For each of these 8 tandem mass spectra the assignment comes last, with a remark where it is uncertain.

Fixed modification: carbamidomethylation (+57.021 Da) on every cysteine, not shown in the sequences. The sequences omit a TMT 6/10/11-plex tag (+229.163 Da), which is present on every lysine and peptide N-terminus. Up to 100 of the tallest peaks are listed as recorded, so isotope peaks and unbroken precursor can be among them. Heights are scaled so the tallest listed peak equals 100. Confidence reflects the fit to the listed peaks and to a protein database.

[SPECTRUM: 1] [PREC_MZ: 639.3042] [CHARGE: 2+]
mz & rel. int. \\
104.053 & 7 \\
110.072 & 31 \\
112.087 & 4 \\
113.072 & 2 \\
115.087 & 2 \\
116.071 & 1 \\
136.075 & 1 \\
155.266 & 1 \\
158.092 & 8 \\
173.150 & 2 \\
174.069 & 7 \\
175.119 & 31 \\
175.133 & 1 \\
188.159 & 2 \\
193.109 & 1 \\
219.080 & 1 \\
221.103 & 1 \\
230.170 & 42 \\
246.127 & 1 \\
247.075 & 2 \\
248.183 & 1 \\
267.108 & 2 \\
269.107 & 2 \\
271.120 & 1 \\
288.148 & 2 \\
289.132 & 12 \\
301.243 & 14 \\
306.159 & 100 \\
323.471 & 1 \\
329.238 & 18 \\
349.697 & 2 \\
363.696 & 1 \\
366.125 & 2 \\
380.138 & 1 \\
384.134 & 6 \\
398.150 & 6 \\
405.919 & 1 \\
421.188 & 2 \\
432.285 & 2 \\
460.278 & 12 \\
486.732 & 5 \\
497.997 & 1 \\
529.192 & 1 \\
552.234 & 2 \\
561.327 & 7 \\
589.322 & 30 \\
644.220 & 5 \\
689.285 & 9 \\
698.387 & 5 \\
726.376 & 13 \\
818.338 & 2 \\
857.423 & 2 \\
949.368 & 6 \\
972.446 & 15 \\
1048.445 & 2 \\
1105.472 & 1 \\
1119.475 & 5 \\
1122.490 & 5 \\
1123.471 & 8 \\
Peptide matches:
* VMEHMDMR, probability 99%
Interpreted peaks:
ion	m/z
imm(M)	104.053
imm(H)	110.072
imm(R-NH3)	112.087
y1-NH3	158.092
y1	175.119
int. MD-CO	219.080
intact tag	230.170
int. MD	247.075
int. EH	267.108
int. HM	269.107
y2-H2O	288.148
y2-NH3	289.132
a1	301.243
y2	306.159
b1	329.238
b4++	363.696
int. MEH-H2O	380.138
int. HMD	384.134
int. MEH	398.150
y3	421.188
a2	432.285
b2	460.278
int. MEHM	529.192
a3	561.327
b3	589.322
y5	689.285
a4	698.387
b4	726.376
b5	857.423
y7	949.368
b6	972.446

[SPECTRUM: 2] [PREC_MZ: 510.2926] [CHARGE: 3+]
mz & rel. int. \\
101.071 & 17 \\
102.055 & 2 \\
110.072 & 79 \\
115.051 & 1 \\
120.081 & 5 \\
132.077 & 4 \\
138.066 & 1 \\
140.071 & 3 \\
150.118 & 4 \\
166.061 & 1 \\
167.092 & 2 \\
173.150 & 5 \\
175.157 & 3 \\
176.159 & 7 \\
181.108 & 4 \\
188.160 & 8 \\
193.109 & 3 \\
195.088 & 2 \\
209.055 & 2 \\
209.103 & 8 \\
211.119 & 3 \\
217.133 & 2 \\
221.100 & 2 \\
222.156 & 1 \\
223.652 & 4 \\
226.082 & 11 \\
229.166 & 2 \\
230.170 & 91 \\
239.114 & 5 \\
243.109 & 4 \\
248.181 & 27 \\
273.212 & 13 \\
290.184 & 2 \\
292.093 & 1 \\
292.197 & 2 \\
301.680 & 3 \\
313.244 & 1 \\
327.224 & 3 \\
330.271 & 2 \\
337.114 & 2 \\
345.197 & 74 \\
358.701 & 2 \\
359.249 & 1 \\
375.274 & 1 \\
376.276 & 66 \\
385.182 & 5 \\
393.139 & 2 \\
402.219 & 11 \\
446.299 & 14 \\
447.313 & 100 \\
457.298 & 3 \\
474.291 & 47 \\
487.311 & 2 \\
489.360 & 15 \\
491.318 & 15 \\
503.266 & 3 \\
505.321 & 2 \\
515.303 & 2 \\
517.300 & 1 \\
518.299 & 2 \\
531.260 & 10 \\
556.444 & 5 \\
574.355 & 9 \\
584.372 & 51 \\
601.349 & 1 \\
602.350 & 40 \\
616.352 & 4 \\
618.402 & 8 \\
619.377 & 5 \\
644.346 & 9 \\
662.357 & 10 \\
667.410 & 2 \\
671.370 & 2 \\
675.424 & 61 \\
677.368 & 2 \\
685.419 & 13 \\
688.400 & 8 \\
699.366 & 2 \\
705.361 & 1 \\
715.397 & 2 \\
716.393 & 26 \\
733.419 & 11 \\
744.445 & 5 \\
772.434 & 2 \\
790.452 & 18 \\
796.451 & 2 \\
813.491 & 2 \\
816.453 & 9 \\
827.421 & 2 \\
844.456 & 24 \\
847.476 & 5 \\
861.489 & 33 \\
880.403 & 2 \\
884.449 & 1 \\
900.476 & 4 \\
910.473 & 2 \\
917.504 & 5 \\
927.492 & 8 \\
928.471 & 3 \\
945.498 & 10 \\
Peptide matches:
* PFQNQTHAK, probability 99%
Interpreted peaks:
ion	m/z
imm(Q)	101.071
imm(H)	110.072
imm(F)	120.081
int. HA-CO	181.108
int. HA	209.103
int. TH-CO	211.119
intact tag	230.170
int. TH	239.114
int. QN	243.109
b1	327.224
y1-NH3	359.249
y1	376.276
a2	446.299
y2	447.313
b2	474.291
a3	574.355
y3	584.372
b3	602.350
y4-H2O	667.410
y4	685.419
a4	688.400
b4-NH3	699.366
b4	716.393
y5-NH3	796.451
a5	816.453
b5-NH3	827.421
b5	844.456
a6	917.504
b6-H2O	927.492
b6-NH3	928.471
b6	945.498

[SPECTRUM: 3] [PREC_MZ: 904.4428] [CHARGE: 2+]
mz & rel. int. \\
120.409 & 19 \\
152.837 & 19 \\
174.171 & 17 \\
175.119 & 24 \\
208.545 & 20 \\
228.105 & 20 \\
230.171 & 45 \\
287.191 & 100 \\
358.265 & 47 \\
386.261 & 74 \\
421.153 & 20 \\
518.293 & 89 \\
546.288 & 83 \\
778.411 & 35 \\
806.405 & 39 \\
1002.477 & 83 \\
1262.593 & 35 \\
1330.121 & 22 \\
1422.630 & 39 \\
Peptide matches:
* GVCPYPGMTNQQAR, probability 90%
Interpreted peaks:
ion	m/z
y1	175.119
intact tag	230.171
b1	287.191
a2	358.265
b2	386.261
int. CPY	421.153
a3	518.293
b3	546.288
a5	778.411
b5	806.405
y9	1002.477
y11	1262.593
y12	1422.630

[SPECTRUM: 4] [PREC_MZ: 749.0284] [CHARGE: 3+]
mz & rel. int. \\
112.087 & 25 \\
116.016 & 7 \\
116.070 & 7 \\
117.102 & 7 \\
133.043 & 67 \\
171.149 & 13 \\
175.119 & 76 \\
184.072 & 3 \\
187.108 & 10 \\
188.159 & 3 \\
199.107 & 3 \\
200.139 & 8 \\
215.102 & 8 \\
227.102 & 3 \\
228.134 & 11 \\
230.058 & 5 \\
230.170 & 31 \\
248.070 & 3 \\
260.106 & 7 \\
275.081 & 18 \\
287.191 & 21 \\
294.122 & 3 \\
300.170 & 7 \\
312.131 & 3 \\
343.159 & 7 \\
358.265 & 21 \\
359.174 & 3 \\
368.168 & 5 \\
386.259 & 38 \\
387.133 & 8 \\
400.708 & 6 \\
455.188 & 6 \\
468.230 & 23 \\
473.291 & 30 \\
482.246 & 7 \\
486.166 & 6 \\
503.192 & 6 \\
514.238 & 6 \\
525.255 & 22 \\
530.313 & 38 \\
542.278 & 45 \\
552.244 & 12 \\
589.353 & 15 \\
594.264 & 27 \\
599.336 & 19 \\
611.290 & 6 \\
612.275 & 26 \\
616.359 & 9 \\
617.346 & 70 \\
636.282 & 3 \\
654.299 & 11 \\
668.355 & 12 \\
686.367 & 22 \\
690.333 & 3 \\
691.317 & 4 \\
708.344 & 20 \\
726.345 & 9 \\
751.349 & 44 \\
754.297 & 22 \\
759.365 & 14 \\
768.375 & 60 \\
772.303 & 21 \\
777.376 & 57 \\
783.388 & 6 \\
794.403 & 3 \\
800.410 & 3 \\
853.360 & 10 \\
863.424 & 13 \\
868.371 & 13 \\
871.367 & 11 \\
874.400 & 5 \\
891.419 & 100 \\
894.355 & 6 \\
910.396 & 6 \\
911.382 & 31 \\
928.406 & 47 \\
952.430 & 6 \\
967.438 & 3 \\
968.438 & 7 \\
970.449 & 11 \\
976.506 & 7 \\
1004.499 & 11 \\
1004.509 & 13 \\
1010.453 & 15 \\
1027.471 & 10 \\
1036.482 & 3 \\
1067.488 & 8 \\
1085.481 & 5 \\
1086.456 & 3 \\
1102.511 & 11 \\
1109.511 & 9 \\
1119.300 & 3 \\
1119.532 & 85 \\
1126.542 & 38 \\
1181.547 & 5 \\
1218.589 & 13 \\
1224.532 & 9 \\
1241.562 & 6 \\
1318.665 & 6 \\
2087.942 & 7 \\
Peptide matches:
* GVSGSCNIDVVCPEGD(-h2o)GRR, probability 85%
Interpreted peaks:
ion	m/z
imm(R-NH3)	112.087
imm(C(cam))	133.043
y1	175.119
int. VS	187.108
int. PE-CO	199.107
int. NI-CO	200.139
int. DV	215.102
int. PE	227.102
int. NI	228.134
int. SC-H2O	230.058
intact tag	230.170
int. SC	248.070
int. VC	260.106
int. CN	275.081
b1	287.191
int. NID	343.159
a2	358.265
int. VVC	359.174
int. GD(-h2o)GR	368.168
b2	386.259
int. CPE	387.133
y4-NH3	468.230
b3	473.291
int. CNID	503.192
y9++	514.238
y5-NH3	525.255
b4	530.313
y5	542.278
a5	589.353
int. PEGD(-h2o)GR	594.264
b5-H2O	599.336
b5	617.346
y6-NH3	654.299
y7-NH3	751.349
b6-H2O	759.365
y7	768.375
b6	777.376
a7	863.424
b7-NH3	874.400
b7	891.419
y8-H2O	910.396
y8-NH3	911.382
y8	928.406
a8	976.506
b8	1004.499
y9-NH3	1010.453
y9	1027.471
b9-NH3	1102.511
y10-NH3	1109.511
b9	1119.532
y10	1126.542
b10	1218.589
y11-NH3	1224.532
y11	1241.562

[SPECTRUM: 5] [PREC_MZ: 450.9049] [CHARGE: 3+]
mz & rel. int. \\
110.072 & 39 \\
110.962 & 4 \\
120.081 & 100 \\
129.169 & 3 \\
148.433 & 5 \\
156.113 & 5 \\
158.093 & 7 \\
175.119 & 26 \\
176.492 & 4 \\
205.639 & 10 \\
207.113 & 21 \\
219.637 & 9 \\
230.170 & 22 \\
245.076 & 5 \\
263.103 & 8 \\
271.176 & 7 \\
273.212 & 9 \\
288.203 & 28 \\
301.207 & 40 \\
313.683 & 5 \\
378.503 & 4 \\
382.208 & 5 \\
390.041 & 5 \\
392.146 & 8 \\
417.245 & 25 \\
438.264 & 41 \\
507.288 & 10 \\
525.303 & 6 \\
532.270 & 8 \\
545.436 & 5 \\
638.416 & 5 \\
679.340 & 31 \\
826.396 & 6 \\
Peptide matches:
* AHSFFDELR, probability 99%
Interpreted peaks:
ion	m/z
imm(H)	110.072
imm(F)	120.081
y1-NH3	158.093
y1	175.119
b2++	219.637
intact tag	230.170
int. DE	245.076
int. FD	263.103
y2-NH3	271.176
a1	273.212
y2	288.203
b1	301.207
int. FDE	392.146
y3	417.245
b2	438.264
b3-H2O	507.288
b3	525.303
y4	532.270
y5	679.340

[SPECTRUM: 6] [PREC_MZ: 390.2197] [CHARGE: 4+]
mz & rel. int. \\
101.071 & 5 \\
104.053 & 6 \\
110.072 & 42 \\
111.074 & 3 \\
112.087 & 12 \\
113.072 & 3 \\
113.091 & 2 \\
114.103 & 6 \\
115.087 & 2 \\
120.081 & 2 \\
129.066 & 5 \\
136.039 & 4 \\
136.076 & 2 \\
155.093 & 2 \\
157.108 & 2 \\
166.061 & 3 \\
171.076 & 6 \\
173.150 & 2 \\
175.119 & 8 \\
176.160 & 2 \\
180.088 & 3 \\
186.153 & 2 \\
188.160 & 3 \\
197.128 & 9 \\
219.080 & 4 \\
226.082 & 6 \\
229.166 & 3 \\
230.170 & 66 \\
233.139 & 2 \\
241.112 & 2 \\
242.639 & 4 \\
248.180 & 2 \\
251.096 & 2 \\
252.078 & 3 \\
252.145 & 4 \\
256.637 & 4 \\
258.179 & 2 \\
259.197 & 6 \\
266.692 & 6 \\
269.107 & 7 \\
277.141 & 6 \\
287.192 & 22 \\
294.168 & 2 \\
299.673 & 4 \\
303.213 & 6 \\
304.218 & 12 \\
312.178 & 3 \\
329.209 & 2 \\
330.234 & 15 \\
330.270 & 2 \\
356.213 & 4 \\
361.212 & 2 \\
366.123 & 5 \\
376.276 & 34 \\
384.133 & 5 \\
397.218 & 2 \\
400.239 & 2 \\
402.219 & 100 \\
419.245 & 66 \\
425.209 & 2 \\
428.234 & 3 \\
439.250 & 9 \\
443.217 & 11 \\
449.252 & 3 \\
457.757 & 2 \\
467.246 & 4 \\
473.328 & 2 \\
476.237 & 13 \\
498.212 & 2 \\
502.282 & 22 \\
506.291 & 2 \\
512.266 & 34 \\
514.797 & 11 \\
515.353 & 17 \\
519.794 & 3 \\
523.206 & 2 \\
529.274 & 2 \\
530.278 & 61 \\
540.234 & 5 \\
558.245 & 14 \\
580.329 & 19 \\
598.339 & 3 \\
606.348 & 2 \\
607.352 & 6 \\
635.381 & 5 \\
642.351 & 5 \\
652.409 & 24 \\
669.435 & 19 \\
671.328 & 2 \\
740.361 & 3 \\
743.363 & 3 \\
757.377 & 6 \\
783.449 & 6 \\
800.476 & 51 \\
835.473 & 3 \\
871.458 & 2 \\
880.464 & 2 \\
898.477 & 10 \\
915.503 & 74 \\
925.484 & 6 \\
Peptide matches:
* GDQIDMHRK, probability 99%
Interpreted peaks:
ion	m/z
imm(Q)	101.071
imm(M)	104.053
imm(H)	110.072
imm(H) isotope	111.074
imm(R-NH3)	112.087
imm(R-NH3) isotope	113.091
intact tag	230.170
int. MH-CO	241.112
y2-NH3++	258.179
a1	259.197
y2++	266.692
int. MH	269.107
b1	287.192
int. HR	294.168
y1	376.276
int. DMH	384.133
b2	402.219
int. MHR	425.209
y5-H2O++	449.252
a3	502.282
b3-H2O	512.266
y6++	514.797
y2-NH3	515.353
b3	530.278
int. DMHR	540.234
y3-NH3	652.409
y3	669.435
y4-NH3	783.449
y4	800.476
y5-NH3	898.477
y5	915.503

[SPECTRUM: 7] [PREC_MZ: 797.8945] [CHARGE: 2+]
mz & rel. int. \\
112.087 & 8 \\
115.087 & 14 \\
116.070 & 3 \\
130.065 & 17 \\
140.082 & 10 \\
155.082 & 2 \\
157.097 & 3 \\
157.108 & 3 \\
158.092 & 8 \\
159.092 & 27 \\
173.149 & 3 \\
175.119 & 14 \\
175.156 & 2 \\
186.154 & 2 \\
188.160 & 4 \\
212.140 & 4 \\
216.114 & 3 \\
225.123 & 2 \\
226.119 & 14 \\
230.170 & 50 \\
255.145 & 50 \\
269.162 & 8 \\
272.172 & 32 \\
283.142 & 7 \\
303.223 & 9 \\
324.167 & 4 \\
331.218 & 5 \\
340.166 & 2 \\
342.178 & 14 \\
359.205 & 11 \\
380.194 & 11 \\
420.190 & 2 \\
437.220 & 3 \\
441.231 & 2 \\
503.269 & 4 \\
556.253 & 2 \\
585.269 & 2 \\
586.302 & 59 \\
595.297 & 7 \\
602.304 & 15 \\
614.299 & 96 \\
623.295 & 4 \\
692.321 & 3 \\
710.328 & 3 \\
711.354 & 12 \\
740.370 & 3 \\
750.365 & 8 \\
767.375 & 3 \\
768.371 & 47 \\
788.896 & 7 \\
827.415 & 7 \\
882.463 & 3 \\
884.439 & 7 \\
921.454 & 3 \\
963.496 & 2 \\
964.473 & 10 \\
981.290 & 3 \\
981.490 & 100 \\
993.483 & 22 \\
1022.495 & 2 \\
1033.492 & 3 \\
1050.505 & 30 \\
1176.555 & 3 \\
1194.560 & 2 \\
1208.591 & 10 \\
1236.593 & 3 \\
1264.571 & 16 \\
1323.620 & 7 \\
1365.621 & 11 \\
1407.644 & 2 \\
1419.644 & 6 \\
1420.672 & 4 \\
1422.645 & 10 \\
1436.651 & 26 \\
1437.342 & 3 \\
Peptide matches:
* TDGE(-h2o)PGPQGWSPR, probability 55%
* TD(-h2o)GEPGPQGWSPR, probability 35%
Too few site-determining ions to place the modification firmly.
Interpreted peaks for the leading candidate:
ion	m/z
imm(R-NH3)	112.087
int. PG	155.082
y1-H2O	157.108
y1-NH3	158.092
imm(W)	159.092
y1	175.119
int. PQ	226.119
intact tag	230.170
y2-NH3	255.145
y2	272.172
int. GPQ	283.142
a1	303.223
b1	331.218
y3-NH3	342.178
y3	359.205
int. PGPQ	380.194
b3	503.269
int. PQGWS	556.253
a4	586.302
y5	602.304
b4	614.299
int. PGPQGW	623.295
b5	711.354
b6-H2O	750.365
b6	768.371
prec-H2O++	788.896
y7	827.415
y8	884.439
y9-NH3	964.473
y9	981.490
b8	993.483
b9	1050.505
a10	1208.591
b10	1236.593
y12	1264.571
b11	1323.620
b12	1420.672

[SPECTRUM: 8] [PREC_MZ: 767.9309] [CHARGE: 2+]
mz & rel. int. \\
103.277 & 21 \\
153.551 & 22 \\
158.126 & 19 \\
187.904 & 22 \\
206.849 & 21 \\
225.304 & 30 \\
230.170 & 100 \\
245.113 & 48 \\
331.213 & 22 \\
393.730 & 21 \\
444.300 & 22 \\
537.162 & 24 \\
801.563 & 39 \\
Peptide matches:
* TLKPGTM(ox)SPE, probability 55%
* TLKP(ox)GTMSPE, probability 20%
Too few site-determining ions to place the modification firmly.
Interpreted peaks for the leading candidate:
ion	m/z
intact tag	230.170
y2	245.113
b1	331.213
b2	444.300
b3	801.563

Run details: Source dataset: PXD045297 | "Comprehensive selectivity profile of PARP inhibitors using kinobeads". The sample was obtained from Homo sapiens. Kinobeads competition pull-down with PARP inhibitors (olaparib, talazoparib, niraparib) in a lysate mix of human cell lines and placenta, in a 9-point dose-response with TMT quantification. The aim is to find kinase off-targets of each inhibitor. Lysate mix (HEK293, K-562, placenta, HepG2) incubated with kinobeads and inhibitor dose series (30 uM start, 5-fold dilution); TMT labelled, no offline fractionation, Orbitrap LC-MS/MS. The proteins underwent trypsin digestion.